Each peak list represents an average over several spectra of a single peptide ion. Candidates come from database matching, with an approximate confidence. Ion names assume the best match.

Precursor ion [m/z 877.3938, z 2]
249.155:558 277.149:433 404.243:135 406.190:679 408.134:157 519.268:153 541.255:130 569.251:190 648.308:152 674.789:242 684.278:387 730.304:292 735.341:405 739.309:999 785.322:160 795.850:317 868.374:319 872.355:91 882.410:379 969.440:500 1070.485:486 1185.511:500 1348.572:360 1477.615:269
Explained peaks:
a2 249.16
b2 277.15
y3 404.24
b3 406.19
internal EYD 408.13
y4 519.27
a4 541.26
b4 569.25
y5 648.31
y11²⁺ 674.79
b5 684.28
y12-H2O²⁺ 730.30
y6 735.34
y12²⁺ 739.31
b6 785.32
y13²⁺ 795.85
prec-H2O²⁺ 868.37
b7 872.36
y7 882.41
y8 969.44
y9 1070.49
y10 1185.51
y11 1348.57
y12 1477.62
Matches:
#1 YIEYDTSFSEDEKK, 0.99
Modified residues: none
Molecular formula: C78H112N16O30
Calculated monoisotopic mass: 1752.7730 Da
Bonds covered: 11 of 13

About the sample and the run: The origin of the sample is Zea mays. Fragmentation = CID.